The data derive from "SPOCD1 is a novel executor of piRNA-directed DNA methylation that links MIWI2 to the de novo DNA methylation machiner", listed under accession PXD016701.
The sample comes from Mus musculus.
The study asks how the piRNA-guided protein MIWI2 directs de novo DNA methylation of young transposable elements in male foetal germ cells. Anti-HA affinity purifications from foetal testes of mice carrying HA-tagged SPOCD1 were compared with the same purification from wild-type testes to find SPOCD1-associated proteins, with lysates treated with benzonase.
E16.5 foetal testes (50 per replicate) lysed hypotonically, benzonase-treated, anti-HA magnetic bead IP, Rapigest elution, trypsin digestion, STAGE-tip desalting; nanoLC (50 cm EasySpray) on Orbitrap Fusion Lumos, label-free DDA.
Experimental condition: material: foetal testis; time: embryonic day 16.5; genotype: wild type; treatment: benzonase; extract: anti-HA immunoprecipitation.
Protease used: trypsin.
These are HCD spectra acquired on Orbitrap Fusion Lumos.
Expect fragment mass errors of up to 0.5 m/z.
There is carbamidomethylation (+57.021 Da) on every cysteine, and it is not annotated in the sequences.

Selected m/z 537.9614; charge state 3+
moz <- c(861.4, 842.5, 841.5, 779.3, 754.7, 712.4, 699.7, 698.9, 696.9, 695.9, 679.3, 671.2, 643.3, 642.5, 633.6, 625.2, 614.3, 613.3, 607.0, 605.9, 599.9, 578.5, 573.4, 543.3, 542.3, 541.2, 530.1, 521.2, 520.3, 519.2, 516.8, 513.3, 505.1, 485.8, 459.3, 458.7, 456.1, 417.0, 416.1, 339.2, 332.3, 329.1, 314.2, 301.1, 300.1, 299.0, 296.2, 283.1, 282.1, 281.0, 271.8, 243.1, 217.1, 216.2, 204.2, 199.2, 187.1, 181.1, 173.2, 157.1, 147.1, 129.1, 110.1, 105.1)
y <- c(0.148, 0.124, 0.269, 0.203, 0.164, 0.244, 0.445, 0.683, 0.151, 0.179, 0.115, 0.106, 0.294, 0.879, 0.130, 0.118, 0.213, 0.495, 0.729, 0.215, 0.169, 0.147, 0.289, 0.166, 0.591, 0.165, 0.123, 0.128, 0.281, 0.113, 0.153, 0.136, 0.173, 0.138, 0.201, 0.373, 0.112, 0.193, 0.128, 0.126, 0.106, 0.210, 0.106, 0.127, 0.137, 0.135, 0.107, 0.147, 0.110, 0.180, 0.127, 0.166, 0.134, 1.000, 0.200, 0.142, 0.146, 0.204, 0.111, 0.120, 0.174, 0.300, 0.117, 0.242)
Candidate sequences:
#1 SQLAGGGAEEVAPLKGK, 99%
Mods: none
Error: -0.3 ppm
Share of listed intensity explained: 49%
Bond coverage: 12 of 16
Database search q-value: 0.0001
Stretches of unproven order: S1-Q2, G6-A8, P13-L14
Peak identities:
m/z 129.1: y1-H2O
m/z 147.1: y1
m/z 187.1: y2-NH3
m/z 204.2: y2
m/z 216.2: b2
m/z 271.8: y5 2+
m/z 314.2: y3-H2O
m/z 329.1: b3
m/z 332.3: y3
m/z 485.8: y9 2+
m/z 542.3: y5
m/z 543.3: y5 iso1
m/z 578.5: y12 2+
m/z 607.0: y13 2+
m/z 613.3: y6
m/z 614.3: y6 iso1
m/z 642.5: y14 2+
m/z 698.9: y15 2+
m/z 712.4: y7
m/z 841.5: y8
m/z 842.5: y8 iso1